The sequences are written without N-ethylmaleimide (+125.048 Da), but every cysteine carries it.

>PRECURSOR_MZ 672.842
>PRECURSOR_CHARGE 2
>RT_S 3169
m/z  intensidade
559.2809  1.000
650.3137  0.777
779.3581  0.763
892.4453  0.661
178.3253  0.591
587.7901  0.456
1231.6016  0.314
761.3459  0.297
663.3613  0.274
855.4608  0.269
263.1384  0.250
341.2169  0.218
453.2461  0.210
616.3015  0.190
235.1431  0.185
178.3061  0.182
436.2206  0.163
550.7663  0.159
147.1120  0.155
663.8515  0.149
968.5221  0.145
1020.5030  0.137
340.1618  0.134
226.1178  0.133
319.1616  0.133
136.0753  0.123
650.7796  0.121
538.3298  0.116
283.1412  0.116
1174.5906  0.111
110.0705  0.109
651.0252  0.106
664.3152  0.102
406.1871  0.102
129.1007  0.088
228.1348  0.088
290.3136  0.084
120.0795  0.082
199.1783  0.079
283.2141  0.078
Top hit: IGGPQIEPFSGDK - firm
Modifications: none
Molecular formula: C60H93N15O20
Calculated monoisotopic mass: 1343.6721 Da
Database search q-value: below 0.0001
Observed mass: 1343.669 Da
Specificity: one end was not made by the enzyme
Residues the ladder does not order: P8-S10, G11-D12
Assigned peaks: 120.0795 = imm(F); 129.1007 = y(1)-H2O; 147.1120 = y(1); 226.1178 = internal-PQ; 228.1348 = b(3); 283.1412 = internal-GPQ; 319.1616 = y(3); 340.1618 = internal-GGPQ; 436.2206 = b(5)-NH3; 453.2461 = b(5); 550.7663 = y(10)-NH3^2; 559.2809 = y(10)^2; 587.7901 = y(11)^2; 616.3015 = y(12)^2; 650.3137 = y(6); 761.3459 = y(7)-H2O; 779.3581 = y(7); 892.4453 = y(8); 1020.5030 = y(9); 1174.5906 = y(11); 1231.6016 = y(12)

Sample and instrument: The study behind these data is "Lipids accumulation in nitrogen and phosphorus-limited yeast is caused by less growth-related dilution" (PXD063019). Organisms in this study: Yarrowia lipolytica and Rhodotorula toruloides. Recorded for this sample: strain: IFO0880; material: cells; method: label-free data-dependent acquisition, Orbitrap Fusion Lumos. Digestion protease: trypsin. Fragmentation was carried out by HCD.